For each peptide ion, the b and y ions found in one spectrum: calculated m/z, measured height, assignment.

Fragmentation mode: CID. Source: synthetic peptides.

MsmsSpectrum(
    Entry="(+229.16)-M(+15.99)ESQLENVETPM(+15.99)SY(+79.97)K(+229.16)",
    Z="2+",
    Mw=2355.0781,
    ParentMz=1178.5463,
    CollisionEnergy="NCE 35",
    masses=[376.276,377.206,506.248,593.280,619.305,706.337,721.339,834.423,853.373,950.426,963.465,1051.473,1077.508,1279.584,1305.619,1393.627,1406.667,1503.720,1522.670,1635.754,1650.755,1737.787,1850.844,1979.887,1980.817],
    heights=[9,3,7,4,5,17,11,16,11,100,39,64,32,16,63,26,69,2,7,8,4,1,8,2,4],
    ion=["y1","b1","b2","b3","y2","y3","b4","b5","y4","y5","b6","y6","b7","y8","b9","y9","b10","b11","y10","y11","b12","b13","y13","y14","b14"]
)

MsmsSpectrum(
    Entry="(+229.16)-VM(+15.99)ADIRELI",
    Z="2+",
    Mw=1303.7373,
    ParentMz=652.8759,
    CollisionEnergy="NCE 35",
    masses=[329.239,466.265,476.274,530.330,547.311,587.329,643.414,662.338,758.441,775.422,829.478,976.513],
    heights=[4,2,1,7,1,6,100,45,1,2,1,3],
    ion=["b1","b6^2","b2","y4","b3","b8^2","y5","b4","y6","b5","y7","y8"]
)

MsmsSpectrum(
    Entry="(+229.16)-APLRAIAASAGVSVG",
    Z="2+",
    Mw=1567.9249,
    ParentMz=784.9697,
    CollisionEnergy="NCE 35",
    masses=[301.207,418.230,461.805,489.267,497.324,511.344,529.801,540.840,576.299,586.343,604.869,634.870,647.336,654.404,667.445,697.919,718.373,738.482,747.454,851.566,922.604,993.641,1058.595,1080.673,1151.710,1208.731,1268.732,1307.800,1394.832],
    heights=[10,2,3,3,4,33,1,9,9,1,28,5,3,42,6,100,8,49,43,6,4,7,1,5,6,8,15,8,3],
    ion=["b1","y5","b7^2","y6","b8^2","b3","y12^2","b9^2","y7","y13^2","b11^2","y14^2","y8","b12^2","b4","b13^2","y9","b5","b14^2","b6","b7","b8","y12","b9","b10","b11","y14","b12","b13"]
)

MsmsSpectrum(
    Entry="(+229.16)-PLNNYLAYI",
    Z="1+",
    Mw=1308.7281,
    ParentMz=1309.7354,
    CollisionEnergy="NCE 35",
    masses=[440.307,554.350,668.393,831.456,944.540,1015.577,1178.641],
    heights=[3,5,16,41,69,100,91],
    ion=["b2","b3","b4","b5","b6","b7","b8"]
)

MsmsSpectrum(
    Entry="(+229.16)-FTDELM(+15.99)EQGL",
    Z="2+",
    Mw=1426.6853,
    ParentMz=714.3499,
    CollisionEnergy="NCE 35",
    masses=[317.182,377.239,446.225,478.286,593.260,706.344,722.356,835.440,950.414,982.475,1051.461,1111.518,1239.576,1296.598],
    heights=[8,5,11,34,24,13,21,68,3,100,3,32,5,3],
    ion=["y3","b1","y4","b2","y5","y6","b4","b5","y8","b6","y9","b7","b8","b9"]
)

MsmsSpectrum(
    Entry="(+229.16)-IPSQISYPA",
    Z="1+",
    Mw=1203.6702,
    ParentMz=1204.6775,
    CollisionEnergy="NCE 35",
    masses=[343.254,527.339,655.398,768.482,855.514,862.430,1018.577,1115.630],
    heights=[2,5,13,22,28,10,100,3],
    ion=["b1","b3","b4","b5","b6","y8","b7","b8"]
)

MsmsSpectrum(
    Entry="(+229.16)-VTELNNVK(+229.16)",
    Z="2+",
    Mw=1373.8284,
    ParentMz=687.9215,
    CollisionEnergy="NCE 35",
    masses=[329.239,376.276,430.286,473.282,475.344,523.806,559.329,589.387,672.413,703.430,786.456,816.514,900.499,945.557,999.567,1046.604],
    heights=[42,90,20,2,25,1,71,33,41,38,27,64,38,29,51,100],
    ion=["b1","y1","b2","y6^2","y2","y7^2","b3","y3","b4","y4","b5","y5","b6","y6","b7","y7"]
)